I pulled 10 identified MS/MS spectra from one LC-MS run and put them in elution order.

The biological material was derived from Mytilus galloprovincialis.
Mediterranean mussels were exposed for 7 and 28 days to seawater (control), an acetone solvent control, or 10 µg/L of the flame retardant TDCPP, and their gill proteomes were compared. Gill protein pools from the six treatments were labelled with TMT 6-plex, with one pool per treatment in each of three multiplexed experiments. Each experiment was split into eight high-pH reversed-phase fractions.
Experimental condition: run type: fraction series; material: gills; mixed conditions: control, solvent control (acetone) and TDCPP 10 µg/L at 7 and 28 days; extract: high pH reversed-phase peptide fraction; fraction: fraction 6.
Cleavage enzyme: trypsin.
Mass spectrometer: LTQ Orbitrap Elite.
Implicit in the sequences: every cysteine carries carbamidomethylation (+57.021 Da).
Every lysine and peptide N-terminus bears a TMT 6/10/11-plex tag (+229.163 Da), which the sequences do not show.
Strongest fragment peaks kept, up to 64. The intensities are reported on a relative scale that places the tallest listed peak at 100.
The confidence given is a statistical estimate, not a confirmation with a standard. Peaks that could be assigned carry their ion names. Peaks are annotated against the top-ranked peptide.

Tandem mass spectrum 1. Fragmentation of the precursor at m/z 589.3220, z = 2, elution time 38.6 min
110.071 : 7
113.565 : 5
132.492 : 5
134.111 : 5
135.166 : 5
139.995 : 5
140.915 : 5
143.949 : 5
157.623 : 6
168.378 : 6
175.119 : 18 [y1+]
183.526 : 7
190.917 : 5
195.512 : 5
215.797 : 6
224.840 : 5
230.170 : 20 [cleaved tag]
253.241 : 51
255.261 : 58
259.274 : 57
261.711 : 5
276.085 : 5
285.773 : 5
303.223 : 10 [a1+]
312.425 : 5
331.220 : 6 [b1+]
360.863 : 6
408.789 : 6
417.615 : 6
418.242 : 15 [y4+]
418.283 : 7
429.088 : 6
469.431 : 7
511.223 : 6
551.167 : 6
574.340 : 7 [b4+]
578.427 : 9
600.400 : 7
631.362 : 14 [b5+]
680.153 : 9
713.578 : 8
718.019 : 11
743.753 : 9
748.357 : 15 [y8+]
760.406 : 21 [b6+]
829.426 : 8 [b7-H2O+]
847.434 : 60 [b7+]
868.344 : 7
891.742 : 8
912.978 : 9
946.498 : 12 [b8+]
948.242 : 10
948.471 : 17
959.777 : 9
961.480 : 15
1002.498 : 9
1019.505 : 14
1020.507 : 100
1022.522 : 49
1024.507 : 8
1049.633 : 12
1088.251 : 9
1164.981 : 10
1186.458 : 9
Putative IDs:
1) TVSGGESVGR 99%
Monoisotopic mass: 1176.6302 Da; Explained intensity: 24%; Bond coverage: 8 of 9

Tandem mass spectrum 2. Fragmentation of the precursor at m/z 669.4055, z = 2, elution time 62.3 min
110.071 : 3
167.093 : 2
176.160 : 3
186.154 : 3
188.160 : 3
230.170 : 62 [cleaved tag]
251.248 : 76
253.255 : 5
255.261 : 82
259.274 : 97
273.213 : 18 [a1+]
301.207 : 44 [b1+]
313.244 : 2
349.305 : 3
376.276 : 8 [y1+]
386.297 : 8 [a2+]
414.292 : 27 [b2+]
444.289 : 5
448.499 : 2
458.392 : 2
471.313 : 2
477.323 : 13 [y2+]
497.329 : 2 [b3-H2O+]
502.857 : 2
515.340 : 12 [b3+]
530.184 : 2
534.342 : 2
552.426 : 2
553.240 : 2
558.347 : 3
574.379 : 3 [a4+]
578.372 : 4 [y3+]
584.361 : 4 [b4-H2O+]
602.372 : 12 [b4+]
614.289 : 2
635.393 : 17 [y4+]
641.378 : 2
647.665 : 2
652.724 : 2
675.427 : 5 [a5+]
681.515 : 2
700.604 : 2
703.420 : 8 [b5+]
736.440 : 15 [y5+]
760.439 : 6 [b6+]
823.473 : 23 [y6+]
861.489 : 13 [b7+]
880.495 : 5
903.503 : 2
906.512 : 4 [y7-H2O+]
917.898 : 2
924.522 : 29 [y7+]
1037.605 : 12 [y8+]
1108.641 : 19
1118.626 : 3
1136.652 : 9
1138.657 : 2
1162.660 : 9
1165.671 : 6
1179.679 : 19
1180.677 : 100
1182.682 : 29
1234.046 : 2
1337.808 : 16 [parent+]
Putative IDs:
1) AITSTGTTK 99%
Monoisotopic mass: 1336.7968 Da; Explained intensity: 41%; Bond coverage: 8 of 8

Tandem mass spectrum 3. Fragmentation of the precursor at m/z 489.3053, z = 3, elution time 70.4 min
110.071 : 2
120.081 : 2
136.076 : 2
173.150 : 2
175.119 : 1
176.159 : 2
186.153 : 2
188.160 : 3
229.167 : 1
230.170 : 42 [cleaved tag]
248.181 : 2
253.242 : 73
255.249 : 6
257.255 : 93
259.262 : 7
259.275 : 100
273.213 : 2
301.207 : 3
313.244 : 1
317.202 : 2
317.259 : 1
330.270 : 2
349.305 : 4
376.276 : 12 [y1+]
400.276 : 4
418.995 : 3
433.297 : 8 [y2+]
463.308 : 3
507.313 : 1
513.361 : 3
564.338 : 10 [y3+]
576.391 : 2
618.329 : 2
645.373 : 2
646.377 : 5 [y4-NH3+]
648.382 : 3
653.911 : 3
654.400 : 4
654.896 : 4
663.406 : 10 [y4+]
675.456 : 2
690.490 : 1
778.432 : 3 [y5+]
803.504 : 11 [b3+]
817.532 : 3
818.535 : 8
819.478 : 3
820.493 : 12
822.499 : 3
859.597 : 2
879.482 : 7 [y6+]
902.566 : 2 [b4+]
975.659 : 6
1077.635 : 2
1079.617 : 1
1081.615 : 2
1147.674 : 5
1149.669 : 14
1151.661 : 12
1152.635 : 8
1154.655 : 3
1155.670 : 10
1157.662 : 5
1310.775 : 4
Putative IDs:
1) KTDVMGK 90%
Monoisotopic mass: 1464.8943 Da; Explained intensity: 20%; Bond coverage: 6 of 6

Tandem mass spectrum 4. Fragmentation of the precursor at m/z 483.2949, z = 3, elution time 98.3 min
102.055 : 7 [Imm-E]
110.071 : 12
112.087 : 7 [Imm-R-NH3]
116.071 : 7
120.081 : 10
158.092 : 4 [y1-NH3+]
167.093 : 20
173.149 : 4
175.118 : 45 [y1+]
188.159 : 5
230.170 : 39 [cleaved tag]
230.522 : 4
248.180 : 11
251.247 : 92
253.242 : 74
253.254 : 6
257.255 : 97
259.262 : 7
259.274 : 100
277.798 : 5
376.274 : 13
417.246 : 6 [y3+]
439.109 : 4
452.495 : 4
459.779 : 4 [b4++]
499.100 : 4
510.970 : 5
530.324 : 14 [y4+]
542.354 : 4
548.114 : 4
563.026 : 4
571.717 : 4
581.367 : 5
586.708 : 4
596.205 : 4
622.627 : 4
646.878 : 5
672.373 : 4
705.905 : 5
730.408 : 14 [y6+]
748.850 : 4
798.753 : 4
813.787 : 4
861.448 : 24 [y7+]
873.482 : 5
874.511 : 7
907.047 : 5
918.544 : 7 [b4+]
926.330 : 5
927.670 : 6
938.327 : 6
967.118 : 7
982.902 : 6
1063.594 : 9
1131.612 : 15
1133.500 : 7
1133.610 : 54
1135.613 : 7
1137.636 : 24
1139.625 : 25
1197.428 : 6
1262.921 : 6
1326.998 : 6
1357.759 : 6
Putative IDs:
1) KMAELLER 90%
Monoisotopic mass: 1446.8634 Da; Explained intensity: 18%; Bond coverage: 5 of 7

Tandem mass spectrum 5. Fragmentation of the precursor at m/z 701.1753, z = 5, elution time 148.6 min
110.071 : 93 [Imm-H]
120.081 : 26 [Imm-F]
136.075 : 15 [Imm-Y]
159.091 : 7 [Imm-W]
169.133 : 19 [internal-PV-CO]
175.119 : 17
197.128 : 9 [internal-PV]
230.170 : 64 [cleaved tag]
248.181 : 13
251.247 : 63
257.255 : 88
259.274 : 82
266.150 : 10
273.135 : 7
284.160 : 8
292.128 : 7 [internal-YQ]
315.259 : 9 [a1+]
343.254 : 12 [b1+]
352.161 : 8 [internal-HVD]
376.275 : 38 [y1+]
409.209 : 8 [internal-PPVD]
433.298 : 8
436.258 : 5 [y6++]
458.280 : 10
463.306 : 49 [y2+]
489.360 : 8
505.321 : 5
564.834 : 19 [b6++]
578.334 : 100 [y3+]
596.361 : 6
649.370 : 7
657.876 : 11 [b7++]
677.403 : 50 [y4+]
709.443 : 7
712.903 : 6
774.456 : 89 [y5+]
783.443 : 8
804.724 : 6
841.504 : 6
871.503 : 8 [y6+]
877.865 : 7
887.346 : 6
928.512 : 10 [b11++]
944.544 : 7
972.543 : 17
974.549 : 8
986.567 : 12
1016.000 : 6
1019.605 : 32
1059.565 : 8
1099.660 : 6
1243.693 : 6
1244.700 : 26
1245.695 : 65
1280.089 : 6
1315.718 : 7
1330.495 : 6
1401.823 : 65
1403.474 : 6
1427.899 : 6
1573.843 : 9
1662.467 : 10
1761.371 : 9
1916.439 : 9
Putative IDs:
1) LESKPDWHLYQYHVDFNPPVDSK 90%
Monoisotopic mass: 3500.8337 Da; Explained intensity: 48%; Bond coverage: 10 of 22

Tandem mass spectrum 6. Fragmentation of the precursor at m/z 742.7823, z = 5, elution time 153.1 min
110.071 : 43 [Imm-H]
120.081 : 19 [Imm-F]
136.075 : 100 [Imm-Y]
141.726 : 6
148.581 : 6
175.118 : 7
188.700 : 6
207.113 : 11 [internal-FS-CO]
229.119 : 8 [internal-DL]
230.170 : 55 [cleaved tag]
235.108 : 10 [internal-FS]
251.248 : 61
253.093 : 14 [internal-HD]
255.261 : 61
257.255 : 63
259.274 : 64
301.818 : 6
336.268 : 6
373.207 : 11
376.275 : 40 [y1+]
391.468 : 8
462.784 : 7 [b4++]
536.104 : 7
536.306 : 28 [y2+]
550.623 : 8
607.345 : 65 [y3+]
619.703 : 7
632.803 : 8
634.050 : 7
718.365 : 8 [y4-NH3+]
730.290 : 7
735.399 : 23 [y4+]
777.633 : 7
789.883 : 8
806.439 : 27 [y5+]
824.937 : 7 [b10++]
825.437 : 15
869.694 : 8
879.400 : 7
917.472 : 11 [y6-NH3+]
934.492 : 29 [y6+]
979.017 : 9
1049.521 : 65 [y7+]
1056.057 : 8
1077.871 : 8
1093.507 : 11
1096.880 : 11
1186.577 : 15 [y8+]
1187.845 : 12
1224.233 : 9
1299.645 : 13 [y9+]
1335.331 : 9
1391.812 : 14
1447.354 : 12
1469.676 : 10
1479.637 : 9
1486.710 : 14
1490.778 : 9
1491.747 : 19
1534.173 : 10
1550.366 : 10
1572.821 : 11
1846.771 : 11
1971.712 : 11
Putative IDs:
1) KHEAFFSDLDAYGSVVEGLHDQAQACK 90%
Monoisotopic mass: 3708.8815 Da; Explained intensity: 49%; Bond coverage: 11 of 26

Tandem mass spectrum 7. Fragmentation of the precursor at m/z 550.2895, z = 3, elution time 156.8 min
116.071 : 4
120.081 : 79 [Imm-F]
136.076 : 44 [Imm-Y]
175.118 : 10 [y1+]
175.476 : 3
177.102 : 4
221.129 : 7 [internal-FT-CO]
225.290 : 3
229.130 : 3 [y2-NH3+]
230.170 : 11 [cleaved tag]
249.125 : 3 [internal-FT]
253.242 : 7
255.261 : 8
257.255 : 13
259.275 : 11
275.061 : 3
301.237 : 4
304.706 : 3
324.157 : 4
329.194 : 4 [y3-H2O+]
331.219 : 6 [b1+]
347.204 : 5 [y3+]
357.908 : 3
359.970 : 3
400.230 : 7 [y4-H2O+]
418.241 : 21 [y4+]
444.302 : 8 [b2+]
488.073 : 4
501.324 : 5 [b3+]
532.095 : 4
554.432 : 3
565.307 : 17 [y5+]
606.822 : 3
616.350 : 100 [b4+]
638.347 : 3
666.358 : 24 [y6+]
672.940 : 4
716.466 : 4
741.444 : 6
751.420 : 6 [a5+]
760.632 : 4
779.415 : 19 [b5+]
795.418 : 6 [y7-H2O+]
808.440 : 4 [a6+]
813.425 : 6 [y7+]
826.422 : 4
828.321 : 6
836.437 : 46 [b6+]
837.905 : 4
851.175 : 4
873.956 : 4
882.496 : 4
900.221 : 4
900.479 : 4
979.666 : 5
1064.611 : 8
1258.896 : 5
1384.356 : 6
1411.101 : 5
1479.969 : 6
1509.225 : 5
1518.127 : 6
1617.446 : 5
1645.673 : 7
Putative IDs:
1) TLGDYGFTFATAR 99%
Monoisotopic mass: 1647.8460 Da; Explained intensity: 69%; Bond coverage: 11 of 12

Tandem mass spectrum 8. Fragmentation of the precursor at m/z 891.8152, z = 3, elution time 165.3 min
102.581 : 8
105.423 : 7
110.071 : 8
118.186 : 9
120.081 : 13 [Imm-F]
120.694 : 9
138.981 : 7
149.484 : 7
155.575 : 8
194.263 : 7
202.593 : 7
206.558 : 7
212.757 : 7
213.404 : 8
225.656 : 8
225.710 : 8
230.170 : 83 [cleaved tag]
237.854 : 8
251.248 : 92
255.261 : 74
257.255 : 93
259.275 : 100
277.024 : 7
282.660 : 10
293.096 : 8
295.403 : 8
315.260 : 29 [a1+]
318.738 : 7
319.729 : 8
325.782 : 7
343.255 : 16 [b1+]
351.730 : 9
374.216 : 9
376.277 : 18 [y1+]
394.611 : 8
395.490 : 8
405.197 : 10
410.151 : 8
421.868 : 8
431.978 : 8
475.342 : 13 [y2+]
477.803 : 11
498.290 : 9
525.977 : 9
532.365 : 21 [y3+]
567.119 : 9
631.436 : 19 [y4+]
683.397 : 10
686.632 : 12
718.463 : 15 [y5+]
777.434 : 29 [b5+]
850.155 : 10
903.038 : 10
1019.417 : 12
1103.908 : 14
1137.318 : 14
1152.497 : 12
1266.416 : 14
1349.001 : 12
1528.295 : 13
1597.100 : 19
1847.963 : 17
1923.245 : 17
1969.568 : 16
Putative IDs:
1) IFSAEFRPDSDSQFVSVGVK 90%
Monoisotopic mass: 2672.4216 Da; Explained intensity: 23%; Bond coverage: 7 of 19

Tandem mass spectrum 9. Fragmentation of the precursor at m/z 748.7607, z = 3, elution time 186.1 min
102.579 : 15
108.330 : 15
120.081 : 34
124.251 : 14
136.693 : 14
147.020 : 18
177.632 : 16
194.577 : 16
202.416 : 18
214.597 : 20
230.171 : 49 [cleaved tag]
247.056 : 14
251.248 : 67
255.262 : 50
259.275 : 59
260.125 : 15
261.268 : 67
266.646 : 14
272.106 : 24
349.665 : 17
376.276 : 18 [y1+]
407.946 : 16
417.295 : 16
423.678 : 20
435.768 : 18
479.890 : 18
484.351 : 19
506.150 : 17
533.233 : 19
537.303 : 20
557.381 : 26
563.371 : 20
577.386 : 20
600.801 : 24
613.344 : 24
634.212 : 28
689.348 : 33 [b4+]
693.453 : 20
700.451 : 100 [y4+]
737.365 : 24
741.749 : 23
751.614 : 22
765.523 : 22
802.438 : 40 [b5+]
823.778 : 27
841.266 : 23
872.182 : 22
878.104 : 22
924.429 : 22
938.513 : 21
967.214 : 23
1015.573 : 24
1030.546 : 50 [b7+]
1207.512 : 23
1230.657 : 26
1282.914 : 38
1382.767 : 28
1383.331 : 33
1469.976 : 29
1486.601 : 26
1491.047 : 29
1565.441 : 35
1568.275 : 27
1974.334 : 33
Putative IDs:
1) GCIELIDVSSQLPNLK 90%
Monoisotopic mass: 2243.2601 Da; Explained intensity: 17%; Bond coverage: 5 of 15

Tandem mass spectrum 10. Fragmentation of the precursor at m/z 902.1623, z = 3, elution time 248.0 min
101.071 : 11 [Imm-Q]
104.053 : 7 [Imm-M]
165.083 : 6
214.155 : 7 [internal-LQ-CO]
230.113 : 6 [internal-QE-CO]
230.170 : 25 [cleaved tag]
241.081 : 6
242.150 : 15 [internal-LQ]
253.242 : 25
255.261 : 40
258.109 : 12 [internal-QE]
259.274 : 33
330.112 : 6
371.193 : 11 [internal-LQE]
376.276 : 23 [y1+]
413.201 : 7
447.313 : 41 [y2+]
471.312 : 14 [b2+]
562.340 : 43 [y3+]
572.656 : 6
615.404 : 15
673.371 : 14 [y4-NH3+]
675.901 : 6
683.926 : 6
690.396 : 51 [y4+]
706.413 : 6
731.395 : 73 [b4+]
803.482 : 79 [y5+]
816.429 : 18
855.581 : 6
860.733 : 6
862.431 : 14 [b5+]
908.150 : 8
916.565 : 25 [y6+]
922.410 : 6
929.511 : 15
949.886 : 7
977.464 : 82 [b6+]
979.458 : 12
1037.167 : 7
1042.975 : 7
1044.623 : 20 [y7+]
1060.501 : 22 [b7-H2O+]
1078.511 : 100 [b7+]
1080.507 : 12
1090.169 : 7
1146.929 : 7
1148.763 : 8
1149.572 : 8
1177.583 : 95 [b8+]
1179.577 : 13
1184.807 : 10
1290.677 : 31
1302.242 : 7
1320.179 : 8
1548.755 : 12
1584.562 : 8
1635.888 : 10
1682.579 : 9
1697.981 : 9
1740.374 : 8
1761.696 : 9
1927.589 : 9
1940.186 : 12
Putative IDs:
1) LQMEMDTVLQELQILQDAK 99%
Monoisotopic mass: 2703.4593 Da; Explained intensity: 64%; Bond coverage: 13 of 18